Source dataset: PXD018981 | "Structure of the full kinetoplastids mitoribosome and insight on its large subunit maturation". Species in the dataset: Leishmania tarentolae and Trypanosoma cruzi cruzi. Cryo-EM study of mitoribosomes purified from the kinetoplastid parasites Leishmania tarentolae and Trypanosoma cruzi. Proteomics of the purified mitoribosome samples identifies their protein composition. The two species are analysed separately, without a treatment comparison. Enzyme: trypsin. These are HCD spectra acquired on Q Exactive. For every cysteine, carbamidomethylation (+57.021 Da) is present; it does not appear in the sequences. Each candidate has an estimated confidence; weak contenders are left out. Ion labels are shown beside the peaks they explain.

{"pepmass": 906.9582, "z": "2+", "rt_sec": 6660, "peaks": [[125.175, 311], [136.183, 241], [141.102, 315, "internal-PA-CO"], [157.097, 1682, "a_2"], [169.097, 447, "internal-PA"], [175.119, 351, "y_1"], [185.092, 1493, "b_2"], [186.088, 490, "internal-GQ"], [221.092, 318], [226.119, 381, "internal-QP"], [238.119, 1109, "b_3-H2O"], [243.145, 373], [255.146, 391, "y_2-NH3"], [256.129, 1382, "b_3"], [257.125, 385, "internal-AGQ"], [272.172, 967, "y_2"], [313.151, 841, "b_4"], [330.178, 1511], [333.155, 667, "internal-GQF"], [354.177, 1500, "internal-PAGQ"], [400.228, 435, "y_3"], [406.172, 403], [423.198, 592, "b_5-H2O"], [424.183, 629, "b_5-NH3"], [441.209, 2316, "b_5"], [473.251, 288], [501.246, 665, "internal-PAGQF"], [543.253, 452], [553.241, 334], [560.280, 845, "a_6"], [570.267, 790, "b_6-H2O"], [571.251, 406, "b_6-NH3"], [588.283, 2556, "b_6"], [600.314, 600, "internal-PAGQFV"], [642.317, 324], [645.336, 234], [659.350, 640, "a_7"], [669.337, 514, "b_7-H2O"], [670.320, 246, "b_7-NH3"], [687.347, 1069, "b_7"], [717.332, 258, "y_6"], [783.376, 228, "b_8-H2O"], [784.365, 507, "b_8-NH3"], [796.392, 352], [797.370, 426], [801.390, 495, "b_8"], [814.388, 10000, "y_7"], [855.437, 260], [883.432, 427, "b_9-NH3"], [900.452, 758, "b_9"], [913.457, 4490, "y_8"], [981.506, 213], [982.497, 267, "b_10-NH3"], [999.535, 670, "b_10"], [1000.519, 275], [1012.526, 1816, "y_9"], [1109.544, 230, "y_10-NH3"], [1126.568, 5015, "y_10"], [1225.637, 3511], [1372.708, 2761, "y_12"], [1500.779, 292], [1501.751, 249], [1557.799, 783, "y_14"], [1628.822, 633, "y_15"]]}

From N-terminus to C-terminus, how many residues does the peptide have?
Its length is 17 residues.

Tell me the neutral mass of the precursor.
That works out to 1811.902 Da: (m/z − 1.00728) × 2.

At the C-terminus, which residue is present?
Arginine (R).

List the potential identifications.
1. SPAGQFVNVVPEGMQPR	secure, 99%

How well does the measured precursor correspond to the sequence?
The error is +1.7 ppm relative to the theoretical m/z of 906.9567.

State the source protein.
Uncharacterized protein (LtaPh_0805500, A0A640KEM1, Leishmania tarentolae), residues 27 to 43.